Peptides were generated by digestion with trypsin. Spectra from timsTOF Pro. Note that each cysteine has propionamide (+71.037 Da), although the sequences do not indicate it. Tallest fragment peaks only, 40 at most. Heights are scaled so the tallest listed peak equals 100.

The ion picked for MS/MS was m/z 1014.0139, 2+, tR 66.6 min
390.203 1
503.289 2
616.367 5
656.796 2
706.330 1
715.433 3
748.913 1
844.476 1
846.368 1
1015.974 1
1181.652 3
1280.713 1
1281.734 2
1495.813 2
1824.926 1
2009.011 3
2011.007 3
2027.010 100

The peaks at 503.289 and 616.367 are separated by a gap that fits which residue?
Measured gap 113.078 versus residue mass 113.084: a match to leucine or isoleucine (L/I).

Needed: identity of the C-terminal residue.
Lysine (K).

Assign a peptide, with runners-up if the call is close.
MAEAESQVSHLEVILDQK, probability 99%

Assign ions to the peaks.
y3 = 390.203 | y4 = 503.289 | y5 = 616.367 | b12++ = 656.796 | b13++ = 706.330 | y6 = 715.433 | y7 = 844.476 | b8 = 846.368 | y10 = 1181.652 | y11 = 1280.713 | y13 = 1495.813 | y16 = 1824.926 | precursor = 2027.010